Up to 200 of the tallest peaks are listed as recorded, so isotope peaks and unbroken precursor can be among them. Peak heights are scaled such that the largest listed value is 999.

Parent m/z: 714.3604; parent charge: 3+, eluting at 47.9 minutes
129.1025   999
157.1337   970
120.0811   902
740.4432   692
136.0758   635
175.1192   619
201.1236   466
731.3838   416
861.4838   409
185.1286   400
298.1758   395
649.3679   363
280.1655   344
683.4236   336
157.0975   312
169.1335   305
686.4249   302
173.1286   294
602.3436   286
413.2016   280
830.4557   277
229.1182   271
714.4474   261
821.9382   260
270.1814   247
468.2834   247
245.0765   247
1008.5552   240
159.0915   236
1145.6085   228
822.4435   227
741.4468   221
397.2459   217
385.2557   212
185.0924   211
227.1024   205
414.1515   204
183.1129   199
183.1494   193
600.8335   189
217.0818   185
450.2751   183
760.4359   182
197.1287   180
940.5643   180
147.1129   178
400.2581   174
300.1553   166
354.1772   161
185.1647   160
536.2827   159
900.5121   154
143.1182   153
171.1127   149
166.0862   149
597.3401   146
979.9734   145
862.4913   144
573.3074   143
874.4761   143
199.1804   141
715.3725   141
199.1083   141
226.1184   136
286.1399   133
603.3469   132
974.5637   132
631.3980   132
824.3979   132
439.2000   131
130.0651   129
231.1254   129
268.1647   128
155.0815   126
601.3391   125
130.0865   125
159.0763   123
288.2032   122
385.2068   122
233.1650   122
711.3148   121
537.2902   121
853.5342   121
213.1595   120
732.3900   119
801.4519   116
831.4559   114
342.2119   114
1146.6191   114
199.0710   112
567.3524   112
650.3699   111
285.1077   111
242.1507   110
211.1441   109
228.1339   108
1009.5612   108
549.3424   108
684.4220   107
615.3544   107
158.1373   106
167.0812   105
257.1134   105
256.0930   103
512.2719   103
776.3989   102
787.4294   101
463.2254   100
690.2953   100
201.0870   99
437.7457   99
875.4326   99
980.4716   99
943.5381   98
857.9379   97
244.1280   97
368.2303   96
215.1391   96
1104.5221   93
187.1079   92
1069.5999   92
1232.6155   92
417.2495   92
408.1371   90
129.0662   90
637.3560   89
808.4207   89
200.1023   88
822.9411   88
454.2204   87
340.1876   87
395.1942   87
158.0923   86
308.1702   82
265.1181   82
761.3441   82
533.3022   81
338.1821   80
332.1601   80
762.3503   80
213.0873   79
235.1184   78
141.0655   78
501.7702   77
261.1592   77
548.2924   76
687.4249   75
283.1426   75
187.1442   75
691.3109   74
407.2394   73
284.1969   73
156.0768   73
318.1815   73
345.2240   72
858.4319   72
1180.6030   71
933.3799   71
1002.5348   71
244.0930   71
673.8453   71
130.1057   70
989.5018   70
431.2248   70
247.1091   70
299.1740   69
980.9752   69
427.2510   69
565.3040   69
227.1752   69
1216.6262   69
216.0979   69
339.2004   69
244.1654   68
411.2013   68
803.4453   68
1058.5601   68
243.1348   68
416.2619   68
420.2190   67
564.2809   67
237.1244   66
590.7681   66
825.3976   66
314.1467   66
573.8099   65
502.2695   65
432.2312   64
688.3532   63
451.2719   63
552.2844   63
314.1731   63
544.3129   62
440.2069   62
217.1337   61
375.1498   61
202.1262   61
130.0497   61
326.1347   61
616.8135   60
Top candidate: HPVTEM(ox)ITGTDLVEWQLR (90%)
Calculated monoisotopic mass: 2140.0623 Da
Matched intensity: 12%
Backbone bonds with an ion: 13 of 17
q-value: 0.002
Source protein: Methylcrotonoyl-CoA carboxylase subunit alpha, mitochondrial (Mccc1, Q99MR8)
Location: 340-357
Observed mass: 2140.059 Da
Stretches of unproven order: H1-P2, V3-E5, G9-T10
Fragment assignments: y1-NH3 158.0923, Imm-W 159.0915, y1 175.1192, b2 235.1184, y2 288.2032, y3 416.2619, b8-H2O++ 454.2204, b8++ 463.2254, a5 536.2827, b5 564.2809, b11-H2O++ 590.7681, y4 602.3436, y4 isotope 603.3469, b6 711.3148, y5 731.3838, y5 isotope 732.3900, b7 824.3979, b7 isotope 825.3976, y6 830.4557, y6 isotope 831.4559, y7 943.5381, y8 1058.5601, y10 1216.6262

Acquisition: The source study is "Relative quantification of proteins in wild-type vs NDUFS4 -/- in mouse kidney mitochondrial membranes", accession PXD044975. Derived from Mus musculus. Experimental condition: material: kidney mitochondrial membranes; genotype: wild type; health: healthy; time: age 4-5 weeks. Digested with trypsin. The instrument was Q Exactive HF, and the fragmentation method was HCD.